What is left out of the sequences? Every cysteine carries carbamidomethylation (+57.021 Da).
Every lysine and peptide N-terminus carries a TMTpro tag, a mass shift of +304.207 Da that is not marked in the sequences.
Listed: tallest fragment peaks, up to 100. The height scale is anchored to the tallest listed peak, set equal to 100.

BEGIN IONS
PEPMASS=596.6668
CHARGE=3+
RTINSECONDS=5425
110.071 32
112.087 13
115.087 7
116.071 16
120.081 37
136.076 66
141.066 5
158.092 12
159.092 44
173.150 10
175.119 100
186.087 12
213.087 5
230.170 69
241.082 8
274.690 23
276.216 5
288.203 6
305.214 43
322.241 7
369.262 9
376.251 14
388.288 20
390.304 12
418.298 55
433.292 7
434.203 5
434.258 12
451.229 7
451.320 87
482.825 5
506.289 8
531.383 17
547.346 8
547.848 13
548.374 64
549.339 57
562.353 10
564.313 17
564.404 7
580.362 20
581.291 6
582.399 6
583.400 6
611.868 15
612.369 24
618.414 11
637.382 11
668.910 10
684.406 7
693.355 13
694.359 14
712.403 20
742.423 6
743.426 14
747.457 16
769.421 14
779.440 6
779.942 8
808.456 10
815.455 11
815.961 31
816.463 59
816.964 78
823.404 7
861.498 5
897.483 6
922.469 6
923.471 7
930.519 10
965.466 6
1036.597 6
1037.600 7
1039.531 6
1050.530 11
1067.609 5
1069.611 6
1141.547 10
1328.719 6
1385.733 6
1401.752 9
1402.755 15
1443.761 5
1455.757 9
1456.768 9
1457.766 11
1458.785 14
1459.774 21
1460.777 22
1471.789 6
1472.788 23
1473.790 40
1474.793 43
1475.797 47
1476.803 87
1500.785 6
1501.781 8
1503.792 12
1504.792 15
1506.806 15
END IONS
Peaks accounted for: y1 (451.320); y2 (548.374); y2^2+ (274.690); b1 (418.298); b2 (549.339); b3 (712.403); b4 (769.421); b5 (897.483); b7 (1141.547); a1 (390.304); a3 (684.406); immonium Y (136.076); cleaved tag (305.214)
Interpretation: LMYGQEDVPK - 99%
PTMs: only the fixed ones
Mass error: +0.1 ppm
Intensity explained: 24%
Bonds covered: 8 of 9
Species: Homo sapiens
Neutral mass: 1786.979 Da

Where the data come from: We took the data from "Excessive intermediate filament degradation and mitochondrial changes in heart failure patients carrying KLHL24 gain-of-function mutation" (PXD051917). The biological source of the sample is Homo sapiens. The digesting enzyme was trypsin. Fragment spectra were generated by HCD and measured on Orbitrap Exploris 480.